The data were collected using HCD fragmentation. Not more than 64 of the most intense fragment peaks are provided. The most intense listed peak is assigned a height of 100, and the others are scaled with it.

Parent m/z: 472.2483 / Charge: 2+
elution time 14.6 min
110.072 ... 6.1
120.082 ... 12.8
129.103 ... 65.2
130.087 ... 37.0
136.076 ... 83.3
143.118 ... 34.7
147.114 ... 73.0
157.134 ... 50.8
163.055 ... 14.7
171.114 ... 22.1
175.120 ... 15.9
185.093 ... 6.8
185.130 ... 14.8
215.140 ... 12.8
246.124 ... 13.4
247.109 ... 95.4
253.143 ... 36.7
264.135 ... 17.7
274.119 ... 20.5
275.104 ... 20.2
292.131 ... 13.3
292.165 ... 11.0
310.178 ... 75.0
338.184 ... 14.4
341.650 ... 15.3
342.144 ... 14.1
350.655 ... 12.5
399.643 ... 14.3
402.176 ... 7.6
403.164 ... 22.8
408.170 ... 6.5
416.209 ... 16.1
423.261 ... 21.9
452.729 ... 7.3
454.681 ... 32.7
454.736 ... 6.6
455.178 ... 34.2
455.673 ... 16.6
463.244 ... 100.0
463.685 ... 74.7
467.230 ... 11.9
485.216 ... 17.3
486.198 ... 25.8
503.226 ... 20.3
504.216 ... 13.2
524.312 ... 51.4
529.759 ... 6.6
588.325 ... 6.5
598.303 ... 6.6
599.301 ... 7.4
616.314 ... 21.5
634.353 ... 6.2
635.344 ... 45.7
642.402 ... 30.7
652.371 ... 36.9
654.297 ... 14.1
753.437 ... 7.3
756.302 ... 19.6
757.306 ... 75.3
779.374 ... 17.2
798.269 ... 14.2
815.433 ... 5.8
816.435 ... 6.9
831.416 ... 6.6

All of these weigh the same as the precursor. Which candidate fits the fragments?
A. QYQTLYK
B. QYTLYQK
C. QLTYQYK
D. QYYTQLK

A, peptide QYQTLYK. The matched b and y ions number 7 for A, 4 for B, 3 for C and 4 for D.

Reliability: very strong
Identified fragments: 147.114 (y(1)+), 310.178 (y(2)+), 423.261 (y(3)+), 524.312 (y(4)+), 652.371 (y(5)+), 815.433 (y(6)+), 292.131 (b(2)+), 129.103 (y(1)-H2O+), 130.087 (y(1)-NH3+), 292.165 (y(2)-H2O+), 634.353 (y(5)-H2O+), 635.344 (y(5)-NH3+), 274.119 (b(2)-H2O+), 275.104 (b(2)-NH3+), 402.176 (b(3)-H2O+), 403.164 (b(3)-NH3+), 503.226 (b(4)-H2O+), 504.216 (b(4)-NH3+), 616.314 (b(5)-H2O+), 779.374 (b(6)-H2O+), 264.135 (a(2)+), 463.244 (prec-H2O++), 215.140 (internal TL), 136.076 (imm Y)